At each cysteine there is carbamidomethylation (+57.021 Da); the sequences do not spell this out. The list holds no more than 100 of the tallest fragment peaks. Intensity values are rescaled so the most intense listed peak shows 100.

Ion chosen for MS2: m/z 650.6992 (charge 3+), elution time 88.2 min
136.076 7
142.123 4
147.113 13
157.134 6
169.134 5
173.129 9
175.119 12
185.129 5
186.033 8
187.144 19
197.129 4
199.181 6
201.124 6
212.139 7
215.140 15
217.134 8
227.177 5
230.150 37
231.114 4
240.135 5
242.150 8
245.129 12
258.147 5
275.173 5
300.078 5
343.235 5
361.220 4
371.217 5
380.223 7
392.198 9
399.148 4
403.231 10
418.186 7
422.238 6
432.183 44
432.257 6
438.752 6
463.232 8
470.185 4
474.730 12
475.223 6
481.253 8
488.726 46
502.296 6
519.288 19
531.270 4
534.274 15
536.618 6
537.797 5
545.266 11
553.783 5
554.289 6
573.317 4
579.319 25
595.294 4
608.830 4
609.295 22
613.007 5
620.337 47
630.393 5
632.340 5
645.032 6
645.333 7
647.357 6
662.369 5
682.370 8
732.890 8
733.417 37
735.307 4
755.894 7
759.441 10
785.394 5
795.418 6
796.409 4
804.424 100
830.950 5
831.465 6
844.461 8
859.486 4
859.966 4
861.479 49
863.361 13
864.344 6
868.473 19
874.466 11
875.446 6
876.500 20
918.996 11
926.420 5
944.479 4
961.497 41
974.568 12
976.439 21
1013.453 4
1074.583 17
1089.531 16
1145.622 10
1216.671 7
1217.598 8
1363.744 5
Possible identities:
#1 ITKPFFAAISDEKVQQK (0.99)
Chemical formula: C90H144N22O26 | Error: +6.9 ppm | From protein: HEAT repeat-containing protein 1 (HEATR1, Q9H583) | Position in protein: 1110-1126 | Protein's organism: Homo sapiens | Residues whose order the peaks leave open: none
Marked peaks:
| m/z | ion |
|---|---|
| 147.113 | y1 |
| 275.173 | y2 |
| 403.231 | y3 |
| 502.296 | y4 |
| 630.393 | y5 |
| 759.441 | y6 |
| 380.223 | y6++ |
| 874.466 | y7 |
| 961.497 | y8 |
| 481.253 | y8++ |
| 1074.583 | y9 |
| 537.797 | y9++ |
| 1145.622 | y10 |
| 573.317 | y10++ |
| 1216.671 | y11 |
| 608.830 | y11++ |
| 1363.744 | y12 |
| 682.370 | y12++ |
| 755.894 | y13++ |
| 804.424 | y14++ |
| 536.618 | y14+++ |
| 868.473 | y15++ |
| 579.319 | y15+++ |
| 918.996 | y16++ |
| 613.007 | y16+++ |
| 215.140 | b2 |
| 343.235 | b3 |
| 876.500 | b8 |
| 438.752 | b8++ |
| 258.147 | y2-NH3 |
| 371.217 | y6-H2O++ |
| 944.479 | y8-NH3 |
| 795.418 | y14-H2O++ |
| 859.966 | y15-NH3++ |
| 197.129 | b2-H2O |
| 859.486 | b8-NH3 |
| 187.144 | a2 |
| 645.032 | prec-NH3+++ |
| 392.198 | int PFF |
| 463.232 | int PFFA |
| 534.274 | int PFFAA |
| 647.357 | int PFFAAI |

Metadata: In terms of species, the sample is from Homo sapiens. Sample details: material: glioblastoma cell line cells. MS/MS fragmentation: HCD.